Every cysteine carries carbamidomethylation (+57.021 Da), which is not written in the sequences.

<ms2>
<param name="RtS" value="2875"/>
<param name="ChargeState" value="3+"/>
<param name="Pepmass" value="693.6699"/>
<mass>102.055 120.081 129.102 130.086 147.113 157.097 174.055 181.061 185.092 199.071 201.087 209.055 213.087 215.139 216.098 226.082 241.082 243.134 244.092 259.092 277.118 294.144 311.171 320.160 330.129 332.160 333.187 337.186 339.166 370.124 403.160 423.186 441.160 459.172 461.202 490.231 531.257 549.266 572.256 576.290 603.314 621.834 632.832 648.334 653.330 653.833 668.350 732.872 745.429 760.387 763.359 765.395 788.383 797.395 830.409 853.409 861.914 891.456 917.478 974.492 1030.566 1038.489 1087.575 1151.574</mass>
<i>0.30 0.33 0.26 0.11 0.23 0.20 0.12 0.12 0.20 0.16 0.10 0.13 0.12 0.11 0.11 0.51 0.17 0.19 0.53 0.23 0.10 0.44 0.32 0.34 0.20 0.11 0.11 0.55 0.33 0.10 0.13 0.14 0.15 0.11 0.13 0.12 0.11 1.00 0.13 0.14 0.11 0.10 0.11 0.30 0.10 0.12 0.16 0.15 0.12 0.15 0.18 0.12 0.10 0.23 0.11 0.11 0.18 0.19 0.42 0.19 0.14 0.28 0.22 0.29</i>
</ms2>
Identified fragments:
147.11	y1+ +K
337.19	y2+ +W(+3.99)
549.27	y4+ +PD
648.33	y5+ +V
763.36	y6+ +D
891.46	y7+ +K
1038.49	y8+ +M(+15.99)
1151.57	y9+ +I
576.29	y9++
632.83	y10++ +I
668.35	y11++ +A
732.87	y12++ +E
797.40	y13++ +E
861.91	y14++ +E
244.09	b2+ +EN
129.10	y1-H2O+
130.09	y1-NH3+
320.16	y2-NH3+
531.26	y4-H2O+
974.49	y8-CH4SO+
1087.58	y9-CH4SO+
765.40	y13-CH4SO++
788.38	y13-H2O++
853.41	y14-NH3++
226.08	b2-H2O+
339.17	b3-H2O+
102.06	a1+
216.10	a2+
185.09	internal PD-CO
201.09	internal EA
213.09	internal PD
215.14	internal LE-CO
241.08	internal EE-H2O
243.13	internal LE
259.09	internal EE
330.13	internal EEA
403.16	internal PDW(+3.99)
459.17	internal EEEA
490.23	internal M(+15.99)KDV
Candidate: ENLEEEAIIM(+15.99)KDVPDW(+3.99)K [90%]
Modified residues: oxidation on M10 and oxidation to kynurenine on W16
Theoretical neutral mass: 2077.9878 Da
Error: +0.0 ppm
Share of listed intensity explained: 68%
Backbone bonds with an ion: 14 of 16
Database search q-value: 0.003
Source protein: NADH dehydrogenase [ubiquinone] 1 alpha subcomplex subunit 13 (NDUFA13, Q9P0J0)
Position in protein: 89-105
Species: Homo sapiens
Residues the ladder does not order: E1-N2, P14-D15

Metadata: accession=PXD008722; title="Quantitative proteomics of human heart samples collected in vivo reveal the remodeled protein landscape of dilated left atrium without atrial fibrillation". organism=Homo sapiens. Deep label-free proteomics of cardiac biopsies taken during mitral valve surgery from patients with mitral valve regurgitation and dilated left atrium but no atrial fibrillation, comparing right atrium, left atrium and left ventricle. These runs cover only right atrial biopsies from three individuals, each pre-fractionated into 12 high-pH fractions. Sample details: material: right atrium biopsy; clinical group: mitral valve regurgitation; fraction: 12. Proteolytic enzyme: trypsin. Data were collected with HCD fragmentation on Q Exactive.